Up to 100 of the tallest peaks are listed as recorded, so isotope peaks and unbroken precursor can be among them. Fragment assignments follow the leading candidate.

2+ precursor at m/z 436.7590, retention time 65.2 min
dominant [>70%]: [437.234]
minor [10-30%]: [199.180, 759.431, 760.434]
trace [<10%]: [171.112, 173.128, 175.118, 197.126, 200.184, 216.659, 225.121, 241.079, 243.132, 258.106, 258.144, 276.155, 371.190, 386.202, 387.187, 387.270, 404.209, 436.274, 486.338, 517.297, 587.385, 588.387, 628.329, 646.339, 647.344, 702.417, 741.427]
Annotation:
276.155 → y_2
404.209 → y_3
517.297 → y_4
646.339 → y_5
258.144 → y_2-H2O
386.202 → y_3-H2O
387.187 → y_3-NH3
628.329 → y_5-H2O
199.180 → a_2
225.121 → internal LE-H2O
243.132 → internal LE
258.106 → internal QE
371.190 → internal EIQ
200.184 → a_2 isotope
647.344 → y_5 isotope
Call: LLEIQEK [99%]
Modifications: none | Molecular formula: C39H69N9O13 | Calculated mass: 871.5015 Da | Precursor mass error: +2.2 ppm | Share of listed intensity explained: 20% | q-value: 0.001 | Protein's organism: Pseudomonas aeruginosa | Precursor neutral mass: 871.503 Da | Order taken from the database: E6-K7
Another precursor seems to contribute: IGDTVVIR/2 at m/z 436.76, with b_2 171.112, y_1 175.118, y_3 387.270, y_4 486.338, y_5 587.385, y_6 702.417, y_7 759.431

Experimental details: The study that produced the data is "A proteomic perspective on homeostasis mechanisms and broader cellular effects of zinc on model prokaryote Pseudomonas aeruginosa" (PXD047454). Biological source: Pseudomonas aeruginosa PAO1. Recorded for this sample: material: cells; medium: M9 minimal medium; time: 16 h (mid-log phase). The digesting enzyme was trypsin. The spectra were recorded on Q Exactive.